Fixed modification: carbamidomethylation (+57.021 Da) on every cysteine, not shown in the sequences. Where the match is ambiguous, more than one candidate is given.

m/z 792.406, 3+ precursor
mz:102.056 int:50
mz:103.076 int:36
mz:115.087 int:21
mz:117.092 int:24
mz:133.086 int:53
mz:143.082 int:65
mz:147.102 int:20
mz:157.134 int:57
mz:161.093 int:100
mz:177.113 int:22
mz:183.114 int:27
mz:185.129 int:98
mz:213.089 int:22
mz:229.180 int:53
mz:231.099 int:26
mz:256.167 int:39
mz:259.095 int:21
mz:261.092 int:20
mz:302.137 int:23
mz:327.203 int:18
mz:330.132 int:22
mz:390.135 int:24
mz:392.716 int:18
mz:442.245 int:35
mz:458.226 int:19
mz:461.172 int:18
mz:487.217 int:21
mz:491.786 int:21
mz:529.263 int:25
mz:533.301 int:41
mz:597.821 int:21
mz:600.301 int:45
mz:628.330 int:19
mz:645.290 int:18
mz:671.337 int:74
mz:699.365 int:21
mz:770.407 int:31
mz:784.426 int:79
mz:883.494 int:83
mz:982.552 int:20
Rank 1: LAASDAAALVVTEASTVMEEALAAA
Posterior probability: 0.90
Mods: none
Chemical formula: C101H171N25O38S
Share of listed intensity explained: 65%
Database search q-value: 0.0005
Observed mass: 2374.196 Da
Termini: one end was not made by the enzyme
Order not shown by the fragments: L1-A2, S4-D5, T12-A23
Explained peaks: y_2+ = 161.093; b_2+ = 185.129; b_10+ = 883.494; b_9+ = 784.426; b_8+ = 671.337; y_2-H2O+ = 143.082; a_2+ = 157.134; imm. E = 102.056; b_7+ = 600.301; b_3+ = 256.167; internal TE = 231.099; b_6+ = 529.263; internal MEE = 390.135; internal TEA = 302.137; internal TE-H2O = 213.089; internal EEA = 330.132; internal EE = 259.095; internal ME = 261.092; b_11+ = 982.552; b_5+ = 458.226; y_4-H2O+ = 327.203; internal MEEA = 461.172

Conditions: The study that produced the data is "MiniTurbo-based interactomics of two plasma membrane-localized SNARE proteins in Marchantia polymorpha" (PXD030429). Sample from Marchantia polymorpha. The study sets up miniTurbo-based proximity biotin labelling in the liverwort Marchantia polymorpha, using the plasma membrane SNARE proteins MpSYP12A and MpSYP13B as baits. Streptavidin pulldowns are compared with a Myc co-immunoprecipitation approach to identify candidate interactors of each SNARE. Proteolytic enzyme: trypsin. Data were collected with HCD fragmentation on Q Exactive.